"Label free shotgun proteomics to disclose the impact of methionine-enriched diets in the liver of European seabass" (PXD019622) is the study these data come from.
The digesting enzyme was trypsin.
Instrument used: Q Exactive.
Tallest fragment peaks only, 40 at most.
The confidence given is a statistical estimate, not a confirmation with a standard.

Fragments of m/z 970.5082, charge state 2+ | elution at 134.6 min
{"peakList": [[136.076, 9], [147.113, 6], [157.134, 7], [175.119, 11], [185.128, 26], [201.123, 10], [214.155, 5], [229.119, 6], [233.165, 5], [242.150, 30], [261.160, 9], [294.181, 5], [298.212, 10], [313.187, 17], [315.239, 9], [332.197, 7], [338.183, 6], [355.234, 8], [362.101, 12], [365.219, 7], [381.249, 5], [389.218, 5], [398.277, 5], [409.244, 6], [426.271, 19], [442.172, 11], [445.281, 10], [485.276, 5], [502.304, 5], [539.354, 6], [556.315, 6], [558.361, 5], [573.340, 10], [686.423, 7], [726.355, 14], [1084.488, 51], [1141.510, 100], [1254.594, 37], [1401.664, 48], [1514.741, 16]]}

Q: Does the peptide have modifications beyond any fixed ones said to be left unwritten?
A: Yes, it is modified: carbamidomethylation on C10.

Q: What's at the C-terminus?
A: R, that is, arginine.

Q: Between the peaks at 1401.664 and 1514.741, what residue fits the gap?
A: Spacing 113.077 -> leucine or isoleucine (L/I), residue mass 113.084.

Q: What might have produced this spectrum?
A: LALQIFLGPC(+57.02)TPYQYR
Match confidence: high
Close rivals: none

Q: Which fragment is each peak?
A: Y immonium (136.076) | a2 (157.134) | y1 (175.119) | b2 (185.128) | int LQ-CO (214.155) | int IF-CO (233.165) | int LQ (242.150) | int IF (261.160) | b3 (298.212) | int ALQ (313.187) | y2 (338.183) | int LQI (355.234) | int QIF (389.218) | a4 (398.277) | b4-NH3 (409.244) | b4 (426.271) | int LQIF (502.304) | b5 (539.354) | b6 (686.423) | y5 (726.355) | y8 (1084.488) | y9 (1141.510) | y10 (1254.594) | y11 (1401.664) | y12 (1514.741)

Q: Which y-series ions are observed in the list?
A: y1, y2, y5, y8, y9, y10, y11 and y12.

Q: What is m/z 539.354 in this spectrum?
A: The identity of the m/z 539.354 peak is b5: the first 5 residues (LALQI), charge 1+.

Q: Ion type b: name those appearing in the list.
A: b2, b3, b4, b5 and b6.